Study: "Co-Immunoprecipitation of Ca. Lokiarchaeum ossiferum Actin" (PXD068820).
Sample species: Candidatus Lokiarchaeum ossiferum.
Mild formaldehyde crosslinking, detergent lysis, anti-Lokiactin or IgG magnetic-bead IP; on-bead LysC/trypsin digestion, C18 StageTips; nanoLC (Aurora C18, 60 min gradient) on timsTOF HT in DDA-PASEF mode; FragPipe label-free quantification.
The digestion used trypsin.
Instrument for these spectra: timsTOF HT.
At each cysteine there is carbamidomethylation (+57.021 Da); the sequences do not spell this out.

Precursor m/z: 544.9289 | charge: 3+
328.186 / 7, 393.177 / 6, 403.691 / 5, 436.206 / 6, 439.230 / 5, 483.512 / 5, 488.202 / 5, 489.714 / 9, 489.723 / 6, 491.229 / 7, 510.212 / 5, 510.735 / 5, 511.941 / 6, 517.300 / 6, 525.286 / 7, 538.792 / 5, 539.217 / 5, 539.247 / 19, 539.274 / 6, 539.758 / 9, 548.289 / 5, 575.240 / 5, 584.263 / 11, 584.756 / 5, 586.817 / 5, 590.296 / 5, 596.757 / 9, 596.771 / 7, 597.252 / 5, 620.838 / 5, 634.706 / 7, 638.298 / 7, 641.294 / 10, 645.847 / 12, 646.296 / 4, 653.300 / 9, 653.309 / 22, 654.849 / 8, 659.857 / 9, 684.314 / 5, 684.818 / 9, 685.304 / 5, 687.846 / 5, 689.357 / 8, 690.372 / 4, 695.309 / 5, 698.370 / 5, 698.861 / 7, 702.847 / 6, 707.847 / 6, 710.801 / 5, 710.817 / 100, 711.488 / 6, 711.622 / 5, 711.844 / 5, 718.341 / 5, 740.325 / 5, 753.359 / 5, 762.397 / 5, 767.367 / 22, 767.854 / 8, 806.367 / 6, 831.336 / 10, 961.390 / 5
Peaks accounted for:
- 590.296: y5
- 806.367: y7 +TD
- 403.691: y7 2+
- 489.714: y9 2+ +GD
- 539.247: y10 2+ +V
- 596.757: y11 2+ +D
- 653.309: y12 2+ +L
- 710.817: y13 2+ +D
- 767.367: y14 2+ +L
- 328.186: b3 +VLD
- 961.390: y9-NH3
Proposed sequence: VLDLDVGDTDSDGRR (high, 99%)
Theoretical neutral mass: 1631.7751 Da
Bonds covered: 8 of 14
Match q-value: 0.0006
Source protein: VCBS repeat-containing protein (NEF87_004126, A0ABY6HWT4)
Species: Candidatus Lokiarchaeum
Observed mass: 1631.765 Da